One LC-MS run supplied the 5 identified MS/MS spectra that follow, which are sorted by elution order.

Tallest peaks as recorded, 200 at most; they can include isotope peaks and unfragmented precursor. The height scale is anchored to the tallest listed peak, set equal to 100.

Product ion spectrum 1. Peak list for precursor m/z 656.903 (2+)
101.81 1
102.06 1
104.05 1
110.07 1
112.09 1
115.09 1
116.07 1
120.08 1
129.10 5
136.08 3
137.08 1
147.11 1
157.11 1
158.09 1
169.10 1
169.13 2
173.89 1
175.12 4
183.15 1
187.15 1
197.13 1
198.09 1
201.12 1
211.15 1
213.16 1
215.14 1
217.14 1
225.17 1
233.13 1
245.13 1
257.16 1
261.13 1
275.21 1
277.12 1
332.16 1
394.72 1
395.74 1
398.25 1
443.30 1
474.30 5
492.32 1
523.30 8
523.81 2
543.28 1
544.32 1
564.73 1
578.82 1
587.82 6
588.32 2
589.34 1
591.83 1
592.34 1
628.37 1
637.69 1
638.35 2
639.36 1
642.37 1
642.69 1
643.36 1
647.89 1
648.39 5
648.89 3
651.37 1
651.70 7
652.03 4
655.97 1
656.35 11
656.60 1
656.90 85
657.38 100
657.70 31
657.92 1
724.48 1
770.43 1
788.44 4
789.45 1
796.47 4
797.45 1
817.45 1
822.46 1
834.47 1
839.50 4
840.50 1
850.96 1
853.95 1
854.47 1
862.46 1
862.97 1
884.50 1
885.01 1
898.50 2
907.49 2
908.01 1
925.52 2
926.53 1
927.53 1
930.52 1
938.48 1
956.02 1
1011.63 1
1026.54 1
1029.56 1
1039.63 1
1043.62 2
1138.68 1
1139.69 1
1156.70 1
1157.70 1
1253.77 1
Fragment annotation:
102.06,Imm-E
112.09,Imm-R-NH3
157.11,y1-H2O
158.09,y1-NH3
175.12,y1
257.16,y2-NH3
474.30,y4
589.34,y5
647.89,parent-H2O²⁺
648.39,parent-NH3²⁺
648.89,parent-NH3²⁺ 13C
656.90,parent²⁺
724.48,b6
817.45,y7
822.46,b7-NH3
839.50,b7
840.50,b7 13C
930.52,y8
1011.63,a9
1039.63,b9
1043.62,y9
1138.68,b10
1139.69,b10 13C
1156.70,y10
1157.70,y10 13C
Top candidate: RILIVEDSIVR [99%]
Mods: none | Calculated mass: 1311.7874 Da | Share of listed intensity explained: 33% | Bond coverage: 8 of 10 | From protein: Amidophosphoribosyltransferase (purF, A0A4P6HLS4) | Measured neutral mass: 1311.791 Da

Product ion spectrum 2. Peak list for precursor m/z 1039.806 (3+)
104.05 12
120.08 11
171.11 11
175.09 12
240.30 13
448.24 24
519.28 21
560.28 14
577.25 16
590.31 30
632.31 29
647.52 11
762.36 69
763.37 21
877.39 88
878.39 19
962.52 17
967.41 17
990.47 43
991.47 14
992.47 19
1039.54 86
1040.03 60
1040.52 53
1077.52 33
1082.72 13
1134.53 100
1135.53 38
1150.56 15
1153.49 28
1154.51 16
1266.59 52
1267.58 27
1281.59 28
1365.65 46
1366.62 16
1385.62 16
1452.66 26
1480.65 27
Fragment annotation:
104.05,Imm-M
120.08,Imm-F
175.09,a2
448.24,y4
519.28,y5
577.25,b10²⁺
590.31,y6
762.36,y8
763.37,y8 13C
877.39,y9
878.39,y9 13C
967.41,b8
990.47,y10
991.47,y10 13C
1077.52,y11
1134.53,y12
1135.53,y12 13C
1153.49,b10
1266.59,b11
1281.59,y13
1365.65,b12
1385.62,y27-NH3²⁺
1452.66,y15
1480.65,b13
Top candidate: MAQDFSMRDAIVDGQGNFGSIDGDAAAAMR [90%]
Mods: none | Calculated mass: 3116.3750 Da | Share of listed intensity explained: 66% | Bond coverage: 15 of 29 | From protein: DNA gyrase subunit A (gyrA, A0A4P6HF42) | Measured neutral mass: 3116.396 Da

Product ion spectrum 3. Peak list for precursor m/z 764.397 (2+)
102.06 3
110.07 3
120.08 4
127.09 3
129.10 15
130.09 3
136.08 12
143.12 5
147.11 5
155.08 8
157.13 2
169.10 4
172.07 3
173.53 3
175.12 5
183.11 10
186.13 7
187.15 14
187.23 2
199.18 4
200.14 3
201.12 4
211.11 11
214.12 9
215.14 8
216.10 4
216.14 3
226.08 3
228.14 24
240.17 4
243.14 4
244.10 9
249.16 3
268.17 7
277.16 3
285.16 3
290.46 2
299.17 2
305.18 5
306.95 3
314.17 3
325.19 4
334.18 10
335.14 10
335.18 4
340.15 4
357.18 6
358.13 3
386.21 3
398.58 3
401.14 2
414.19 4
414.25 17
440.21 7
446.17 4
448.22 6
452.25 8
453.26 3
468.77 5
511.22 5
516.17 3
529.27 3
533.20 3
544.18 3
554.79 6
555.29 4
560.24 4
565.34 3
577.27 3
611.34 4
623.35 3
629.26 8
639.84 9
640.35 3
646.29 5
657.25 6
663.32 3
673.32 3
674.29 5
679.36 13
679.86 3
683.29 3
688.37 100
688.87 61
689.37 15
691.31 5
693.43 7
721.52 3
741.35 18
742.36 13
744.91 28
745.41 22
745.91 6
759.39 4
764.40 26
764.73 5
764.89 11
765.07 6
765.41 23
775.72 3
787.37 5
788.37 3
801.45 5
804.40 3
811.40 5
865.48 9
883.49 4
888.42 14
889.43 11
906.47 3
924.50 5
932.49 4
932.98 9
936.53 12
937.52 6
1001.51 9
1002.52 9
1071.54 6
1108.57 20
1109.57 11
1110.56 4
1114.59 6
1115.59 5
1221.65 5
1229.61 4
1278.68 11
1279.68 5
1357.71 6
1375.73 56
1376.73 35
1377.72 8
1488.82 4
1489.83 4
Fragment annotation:
102.06,Imm-E
120.08,Imm-F
175.12,y1
186.13,a2
214.12,b2
285.16,b3
414.19,b4
414.25,y4
529.27,y5
623.35,b6-NH3
741.35,y7
742.36,y7 13C
888.42,y8
889.43,y8 13C
1001.51,y9
1002.52,y9 13C
1114.59,y10
1115.59,y10 13C
Top candidate: NVAELLFPDDPAAR [90%]
Mods: none | Calculated mass: 1526.7729 Da | Share of listed intensity explained: 13% | Bond coverage: 9 of 13 | From protein: histidine kinase (C3Y92_13130, A0A4P6HLQ6) | Measured neutral mass: 1526.779 Da
Probably mixed in: LNENGYILPGLGDAGDKIFGTK (3+, m/z 764.74): y1 147.11, b2 228.14, y3 305.18, b3 357.18, y4 452.25, b6 691.31, y6 693.43, b7 804.40, y8 865.48, b10 1071.54, y11 1108.57, y12 1221.65, y13 1278.68, y14 1375.73, y15 1488.82

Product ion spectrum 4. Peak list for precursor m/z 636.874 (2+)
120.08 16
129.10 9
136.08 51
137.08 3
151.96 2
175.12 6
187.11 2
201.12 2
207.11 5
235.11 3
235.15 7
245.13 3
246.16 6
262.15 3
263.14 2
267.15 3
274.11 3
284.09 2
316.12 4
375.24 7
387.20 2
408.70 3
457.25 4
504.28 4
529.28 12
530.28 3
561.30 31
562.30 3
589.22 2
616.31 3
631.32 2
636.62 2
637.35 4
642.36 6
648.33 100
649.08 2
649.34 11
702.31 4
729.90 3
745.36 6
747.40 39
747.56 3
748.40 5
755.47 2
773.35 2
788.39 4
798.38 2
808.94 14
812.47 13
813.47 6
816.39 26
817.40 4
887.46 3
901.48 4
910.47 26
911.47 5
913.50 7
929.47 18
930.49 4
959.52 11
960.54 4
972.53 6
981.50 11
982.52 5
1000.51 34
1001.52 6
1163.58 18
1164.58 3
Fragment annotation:
120.08,Imm-F
175.12,y1
201.12,b2
246.16,y2
529.28,y5
530.28,y5 13C
642.36,y6
812.47,y8
813.47,y8 13C
959.52,y9
Top candidate: LSLFGLLPADAR [90%]
Mods: none | Calculated mass: 1271.7238 Da | Share of listed intensity explained: 13% | Bond coverage: 7 of 11 | From protein: CBS domain-containing protein (C3Y92_07730, A0A4P6HIX3) | Measured neutral mass: 1271.733 Da
Probably mixed in: KVSWDEALAYVSGELSR (3+, m/z 637.33): y2 262.15, y3 375.24, y4 504.28, y5 561.30, b5 616.31, y6 648.33, b6 745.36, y7 747.40, b7 816.39, y8 910.47, b8 929.47, y9 981.50, b9 1000.51, b10 1163.58

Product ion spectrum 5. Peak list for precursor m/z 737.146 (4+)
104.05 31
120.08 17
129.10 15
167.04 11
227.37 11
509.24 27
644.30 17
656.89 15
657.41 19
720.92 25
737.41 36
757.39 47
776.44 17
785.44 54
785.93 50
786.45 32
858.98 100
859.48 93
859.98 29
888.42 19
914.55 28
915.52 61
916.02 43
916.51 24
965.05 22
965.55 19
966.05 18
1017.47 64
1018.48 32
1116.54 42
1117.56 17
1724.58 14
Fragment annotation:
104.05,Imm-M
120.08,Imm-F
509.24,b9²⁺
644.30,b6
657.41,y6
720.92,y13²⁺
757.39,b7
776.44,y14-H2O²⁺
785.44,y14²⁺
785.93,y14²⁺ 13C
786.45,y7
858.98,y15²⁺
859.48,y15²⁺ 13C
859.98,y15²⁺ 13C2
888.42,b8
914.55,y8
915.52,y16²⁺
916.02,y16²⁺ 13C
965.05,y17²⁺
965.55,y17²⁺ 13C
966.05,y17²⁺ 13C2
1017.47,b9
1116.54,b10
Top candidate: SRVDGELMEVLFEEGQLVKEGQLLAR [90%]
Mods: none | Calculated mass: 2944.5328 Da | Share of listed intensity explained: 83% | Bond coverage: 11 of 25 | From protein: Multidrug transporter subunit MdtA (C3Y92_15490, A0A4P6HP78) | Measured neutral mass: 2944.555 Da

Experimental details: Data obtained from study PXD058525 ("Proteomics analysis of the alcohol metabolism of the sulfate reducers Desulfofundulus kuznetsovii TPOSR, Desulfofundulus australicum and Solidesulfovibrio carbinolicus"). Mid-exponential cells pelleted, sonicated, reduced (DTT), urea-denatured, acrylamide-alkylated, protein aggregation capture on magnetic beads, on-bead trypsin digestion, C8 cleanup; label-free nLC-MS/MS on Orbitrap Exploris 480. Conditions of this sample: material: cells; genotype: wild type; treatment: electron donor: ethanol; dose: 20 mM; medium: sulfate basal medium with cobalt and vitamin B12; time: mid-exponential phase. The protease here was trypsin. Fragmentation by HCD; spectra measured on Orbitrap Exploris 480.